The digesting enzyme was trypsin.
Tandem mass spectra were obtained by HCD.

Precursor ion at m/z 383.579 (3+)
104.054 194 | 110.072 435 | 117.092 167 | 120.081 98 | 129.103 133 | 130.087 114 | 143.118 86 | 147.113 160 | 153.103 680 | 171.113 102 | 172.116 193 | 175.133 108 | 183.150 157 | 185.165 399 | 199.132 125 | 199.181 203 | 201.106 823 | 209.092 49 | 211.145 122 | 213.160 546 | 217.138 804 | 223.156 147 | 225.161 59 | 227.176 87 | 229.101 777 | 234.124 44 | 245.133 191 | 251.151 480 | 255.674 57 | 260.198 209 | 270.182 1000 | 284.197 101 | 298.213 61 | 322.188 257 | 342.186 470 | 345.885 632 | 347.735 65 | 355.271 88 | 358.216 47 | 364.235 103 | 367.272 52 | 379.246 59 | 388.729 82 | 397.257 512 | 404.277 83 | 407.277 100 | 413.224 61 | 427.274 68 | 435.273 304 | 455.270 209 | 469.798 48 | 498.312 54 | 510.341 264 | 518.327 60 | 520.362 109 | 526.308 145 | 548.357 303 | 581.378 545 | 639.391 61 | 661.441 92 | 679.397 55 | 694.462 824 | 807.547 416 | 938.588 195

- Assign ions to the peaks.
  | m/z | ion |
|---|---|
| 147.113 | y1 +K |
| 260.198 | y2 +L |
| 397.257 | y3 +H |
| 199.132 | y3++ |
| 510.341 | y4 +L |
| 255.674 | y4++ |
| 581.378 | y5 +A |
| 694.462 | y6 +L |
| 347.735 | y6++ |
| 807.547 | y7 +I |
| 404.277 | y7++ |
| 938.588 | y8 +M |
| 469.798 | y8++ |
| 518.327 | y9++ +P |
| 345.885 | y9+++ |
| 211.145 | b2 +LP |
| 342.186 | b3 +M |
| 455.270 | b4 +I |
| 639.391 | b6 +LA |
| 129.103 | y1-H2O |
| 130.087 | y1-NH3 |
| 379.246 | y3-H2O |
| 183.150 | a2 |
| 427.274 | a4 |
| 298.213 | int(ILA) |
| 322.188 | int(ALH) |
| 358.216 | int(MIL) |
| 364.235 | int(LHL) |
| 435.273 | int(LALH) |
| 526.308 | int(PMILA) |
| 104.054 | Imm-M |
| 110.072 | Imm-H |

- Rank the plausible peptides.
  LPMILALHLK - confident